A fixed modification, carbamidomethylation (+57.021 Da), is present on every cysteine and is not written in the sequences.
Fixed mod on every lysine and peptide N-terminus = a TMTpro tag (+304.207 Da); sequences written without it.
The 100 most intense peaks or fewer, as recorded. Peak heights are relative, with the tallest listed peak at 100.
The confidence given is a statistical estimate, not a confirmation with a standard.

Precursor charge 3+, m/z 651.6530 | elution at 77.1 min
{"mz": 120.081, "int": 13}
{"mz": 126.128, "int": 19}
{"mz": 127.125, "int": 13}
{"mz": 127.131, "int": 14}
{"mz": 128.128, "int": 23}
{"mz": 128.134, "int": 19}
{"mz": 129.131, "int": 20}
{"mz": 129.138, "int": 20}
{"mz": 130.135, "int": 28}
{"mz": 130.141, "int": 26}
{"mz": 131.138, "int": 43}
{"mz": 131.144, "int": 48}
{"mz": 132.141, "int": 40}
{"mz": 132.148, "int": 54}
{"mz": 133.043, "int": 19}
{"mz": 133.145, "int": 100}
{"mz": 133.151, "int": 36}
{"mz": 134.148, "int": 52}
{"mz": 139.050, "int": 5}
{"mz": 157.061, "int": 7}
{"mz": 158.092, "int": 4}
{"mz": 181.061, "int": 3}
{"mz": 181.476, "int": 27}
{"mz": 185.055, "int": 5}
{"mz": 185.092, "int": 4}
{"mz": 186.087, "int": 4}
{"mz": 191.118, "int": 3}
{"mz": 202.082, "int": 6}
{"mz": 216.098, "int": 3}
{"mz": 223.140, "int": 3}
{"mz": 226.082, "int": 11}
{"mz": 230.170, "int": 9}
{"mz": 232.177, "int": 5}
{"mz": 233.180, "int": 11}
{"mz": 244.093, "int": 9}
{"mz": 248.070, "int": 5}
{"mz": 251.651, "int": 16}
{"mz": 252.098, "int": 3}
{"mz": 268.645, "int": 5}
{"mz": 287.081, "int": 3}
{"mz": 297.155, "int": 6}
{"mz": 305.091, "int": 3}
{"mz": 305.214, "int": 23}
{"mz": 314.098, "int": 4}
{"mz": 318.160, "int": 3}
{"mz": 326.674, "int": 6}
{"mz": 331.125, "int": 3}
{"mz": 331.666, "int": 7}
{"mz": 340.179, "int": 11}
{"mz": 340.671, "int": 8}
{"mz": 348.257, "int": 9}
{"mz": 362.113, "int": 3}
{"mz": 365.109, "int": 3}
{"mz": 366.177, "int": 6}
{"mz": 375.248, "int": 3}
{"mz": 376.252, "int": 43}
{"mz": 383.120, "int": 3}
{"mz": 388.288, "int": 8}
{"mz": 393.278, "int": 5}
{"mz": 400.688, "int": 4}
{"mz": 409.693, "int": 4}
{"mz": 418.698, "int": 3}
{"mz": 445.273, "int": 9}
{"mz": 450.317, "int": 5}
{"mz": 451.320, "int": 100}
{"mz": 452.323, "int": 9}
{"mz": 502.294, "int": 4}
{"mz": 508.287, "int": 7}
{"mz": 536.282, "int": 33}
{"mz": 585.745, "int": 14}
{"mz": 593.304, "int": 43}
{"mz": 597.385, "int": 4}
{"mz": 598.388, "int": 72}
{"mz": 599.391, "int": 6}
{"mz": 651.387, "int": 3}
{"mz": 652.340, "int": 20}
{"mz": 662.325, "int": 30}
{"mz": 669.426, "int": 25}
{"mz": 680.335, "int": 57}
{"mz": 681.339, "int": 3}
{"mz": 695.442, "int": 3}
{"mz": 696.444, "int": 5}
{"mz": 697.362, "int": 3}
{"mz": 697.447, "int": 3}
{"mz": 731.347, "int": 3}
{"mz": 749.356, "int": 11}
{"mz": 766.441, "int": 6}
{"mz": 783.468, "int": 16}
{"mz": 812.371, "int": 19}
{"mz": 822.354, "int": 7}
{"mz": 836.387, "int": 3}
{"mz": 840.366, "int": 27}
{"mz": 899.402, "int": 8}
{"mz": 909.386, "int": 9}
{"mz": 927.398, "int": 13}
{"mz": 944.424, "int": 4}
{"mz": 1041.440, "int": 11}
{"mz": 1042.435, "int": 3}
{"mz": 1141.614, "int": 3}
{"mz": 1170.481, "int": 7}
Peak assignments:
- y1, 451.320
- y2, 598.388
- y3, 669.426
- y4, 783.468
- b1, 376.252
- b2, 536.282
- b3, 593.304
- b4, 680.335
- b5, 840.366
- b6, 927.398
- b7, 1041.440
- b8, 1170.481
- y4-NH3, 766.441
- b4-H2O, 662.325
- b5-H2O, 822.354
- b6-H2O, 909.386
- a1, 348.257
- a2, 508.287
- a4, 652.340
- a5, 812.371
- a6, 899.402
- NA-CO internal, 158.092
- NA internal, 186.087
- SN internal, 202.082
- NE-CO internal, 216.098
- NE-H2O internal, 226.082
- NE internal, 244.093
- SC internal, 248.070
- CGS-H2O internal, 287.081
- CGS internal, 305.091
- SNE internal, 331.125
- CSN internal, 362.113
- imm. F, 120.081
- imm. C(cam), 133.043
- whole tag, 305.214
- reporter ion, 126.128
- reporter ion, 127.125
- reporter ion, 127.131
- reporter ion, 128.128
- reporter ion, 128.134
- reporter ion, 129.131
- reporter ion, 129.138
- reporter ion, 130.135
- reporter ion, 130.141
- reporter ion, 131.138
- reporter ion, 131.144
- reporter ion, 132.141
- reporter ion, 132.148
- reporter ion, 133.145
- reporter ion, 133.151
- reporter ion, 134.148
- y1 isotope, 452.323
- y2 isotope, 599.391
- b4 isotope, 681.339
- b7 isotope, 1042.435
Possible peptides: {"ACGSCSNENAFK": "99%"}
Calculated monoisotopic mass: 1951.9377 Da | Source protein: 4-aminobutyrate aminotransferase, mitochondrial (Abat, P61922) | Organism: Mus musculus | Stretches of unproven order: none

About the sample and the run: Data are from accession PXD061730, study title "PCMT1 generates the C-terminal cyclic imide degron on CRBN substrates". Species in the dataset: Homo sapiens and Mus musculus. The sample: run type: fraction series; material: hippocampus; tmt channels: wild type and Crbn knockout mice (4 each); fraction: 4. The protein sample was treated with trypsin for digestion. Setup: Orbitrap Eclipse, HCD.